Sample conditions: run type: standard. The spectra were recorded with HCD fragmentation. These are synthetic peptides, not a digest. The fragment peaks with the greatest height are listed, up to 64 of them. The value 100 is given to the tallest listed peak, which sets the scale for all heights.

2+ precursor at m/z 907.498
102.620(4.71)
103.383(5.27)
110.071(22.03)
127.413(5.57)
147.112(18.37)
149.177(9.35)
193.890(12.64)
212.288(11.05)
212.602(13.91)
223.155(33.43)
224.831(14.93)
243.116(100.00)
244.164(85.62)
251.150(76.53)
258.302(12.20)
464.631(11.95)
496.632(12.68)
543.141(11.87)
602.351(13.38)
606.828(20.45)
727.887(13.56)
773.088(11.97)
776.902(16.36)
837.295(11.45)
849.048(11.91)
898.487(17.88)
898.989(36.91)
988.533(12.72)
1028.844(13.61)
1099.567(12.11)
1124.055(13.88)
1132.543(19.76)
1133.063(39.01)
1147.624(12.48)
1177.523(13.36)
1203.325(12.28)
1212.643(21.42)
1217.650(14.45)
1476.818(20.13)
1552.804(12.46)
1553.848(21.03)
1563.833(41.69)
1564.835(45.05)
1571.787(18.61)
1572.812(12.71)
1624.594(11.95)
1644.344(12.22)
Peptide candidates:
#1 HLSFLDLC(cam)LISATVPK, 90%
Calculated mass: 1812.9808 Da
Intensity explained: 51%
Neutral mass: 1812.981 Da
Marked peaks:
immonium H: 110.071
y1+: 147.112
a2+: 223.155
y2+: 244.164
b2+: 251.150
y6+: 602.351
b10++: 606.828
b14-H2O++: 776.902
precursor-H2O++: 898.487
precursor-NH3++: 898.989
y9+: 988.533
b9+: 1099.567
b10+: 1212.643
y13+: 1476.818
b14-H2O+: 1552.804
y14+: 1563.833
y14+ M+1: 1564.835